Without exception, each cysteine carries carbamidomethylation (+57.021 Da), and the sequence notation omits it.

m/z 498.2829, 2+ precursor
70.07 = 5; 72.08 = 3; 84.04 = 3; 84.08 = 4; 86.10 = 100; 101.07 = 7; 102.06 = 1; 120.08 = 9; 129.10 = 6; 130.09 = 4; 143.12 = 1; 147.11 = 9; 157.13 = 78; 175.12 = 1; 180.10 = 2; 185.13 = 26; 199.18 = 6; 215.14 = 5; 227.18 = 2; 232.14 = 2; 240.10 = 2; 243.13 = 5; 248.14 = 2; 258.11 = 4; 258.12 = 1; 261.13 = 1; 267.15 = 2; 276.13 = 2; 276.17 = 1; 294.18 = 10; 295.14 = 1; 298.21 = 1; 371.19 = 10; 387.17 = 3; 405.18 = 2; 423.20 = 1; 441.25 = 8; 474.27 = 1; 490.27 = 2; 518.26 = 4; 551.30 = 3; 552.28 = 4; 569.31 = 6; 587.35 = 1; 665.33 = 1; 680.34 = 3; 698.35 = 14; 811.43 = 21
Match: ALLEQFFK (very strong, 99%)
Monoisotopic mass: 994.5488 Da | Precursor mass error: +2.5 ppm | Explained intensity: 94% | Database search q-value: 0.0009 | Protein match: Lipoprotein (Cthe_1098, A3DEF1) | Residues: 261-268 | Taxon: Acetivibrio thermocellus | Precursor neutral mass: 994.551 Da | Residues the ladder does not order: A1-L2
Assignments: 84.04 is imm(E-H2O), 84.08 is imm(K-NH3), 86.10 is imm(L/I), 101.07 is imm(Q), 102.06 is imm(E), 120.08 is imm(F), 129.10 is y1-H2O, 130.09 is y1-NH3, 147.11 is y1, 157.13 is a2, 185.13 is b2, 199.18 is int(LL-CO), 215.14 is int(LE-CO), 227.18 is int(LL), 240.10 is int(EQ-H2O), 243.13 is int(LE), 248.14 is int(QF-CO), 258.11 is int(EQ), 267.15 is int(FF-CO), 276.13 is int(QF), 276.17 is y2-H2O, 294.18 is y2, 295.14 is int(FF), 298.21 is b3, 371.19 is int(LEQ), 387.17 is int(EQF-H2O), 405.18 is int(EQF), 423.20 is int(QFF), 441.25 is y3, 518.26 is int(LEQF), 551.30 is y4-H2O, 552.28 is y4-NH3, 569.31 is y4, 680.34 is y5-H2O, 698.35 is y5, 811.43 is y6

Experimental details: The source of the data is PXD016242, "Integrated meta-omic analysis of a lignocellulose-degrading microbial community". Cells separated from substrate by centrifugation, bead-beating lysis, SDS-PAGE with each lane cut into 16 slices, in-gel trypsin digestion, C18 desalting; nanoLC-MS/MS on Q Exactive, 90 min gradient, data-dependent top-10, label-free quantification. Proteins were digested with trypsin. Acquisition: HCD on Q Exactive.